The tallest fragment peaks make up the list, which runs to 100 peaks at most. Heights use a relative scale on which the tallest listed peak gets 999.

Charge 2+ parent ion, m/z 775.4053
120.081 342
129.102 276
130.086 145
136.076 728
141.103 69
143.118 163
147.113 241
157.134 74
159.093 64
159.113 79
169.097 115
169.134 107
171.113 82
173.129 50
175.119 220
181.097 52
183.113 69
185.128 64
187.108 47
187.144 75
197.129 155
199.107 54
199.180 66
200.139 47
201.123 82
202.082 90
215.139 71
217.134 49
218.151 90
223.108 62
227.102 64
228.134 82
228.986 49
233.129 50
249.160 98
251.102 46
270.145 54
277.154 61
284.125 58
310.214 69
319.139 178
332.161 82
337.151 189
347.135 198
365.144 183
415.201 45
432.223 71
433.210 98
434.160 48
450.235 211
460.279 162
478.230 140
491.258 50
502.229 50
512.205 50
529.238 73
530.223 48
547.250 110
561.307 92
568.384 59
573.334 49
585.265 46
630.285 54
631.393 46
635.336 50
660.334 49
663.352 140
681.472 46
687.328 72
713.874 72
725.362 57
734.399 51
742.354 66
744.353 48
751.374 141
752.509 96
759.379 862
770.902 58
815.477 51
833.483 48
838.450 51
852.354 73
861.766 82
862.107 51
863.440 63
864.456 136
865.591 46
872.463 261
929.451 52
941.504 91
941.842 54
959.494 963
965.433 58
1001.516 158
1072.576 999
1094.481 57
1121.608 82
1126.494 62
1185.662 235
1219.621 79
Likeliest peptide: GGSYIISLPSDWVR (prob. 99%)
PTMs: none
Elemental formula: C71H108N18O21
Calculated monoisotopic mass: 1548.7936 Da
Precursor error: +1.6 ppm
Intensity explained: 48%
Bonds covered: 7 of 13
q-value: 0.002
Annotated peaks: y1 (175.119); y6 (759.379); y7 (872.463); y8 (959.494); y9 (1072.576); y10 (1185.662); b3 (202.082); b4 (365.144); b5 (478.230); y6-NH3 (742.354); b4-H2O (347.135); b7-H2O (660.334); a4 (337.151); a5 (450.235); int(IS-CO) (173.129); int(IS-H2O) (183.113); int(IS) (201.123); int(SY-CO) (223.108); int(YI-CO) (249.160); int(SY) (251.102); int(YI) (277.154); int(PSDWV) (585.265); immonium Y (136.076); immonium W (159.093)
Further peaks fit a co-eluting peptide: DVHLLM[Oxidation]LPPDSDLEVNAFQR, charge 3, m/z 775.73; its peaks: b6 (725.362); y6 (734.399); b7 (838.450); y7 (863.440)

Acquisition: Experimental condition: organism: Metallosphaera javensis; material: whole cells; treatment: none (host monoculture). Protease for the digest: trypsin. Run on Orbitrap Exploris 480, fragmented with HCD.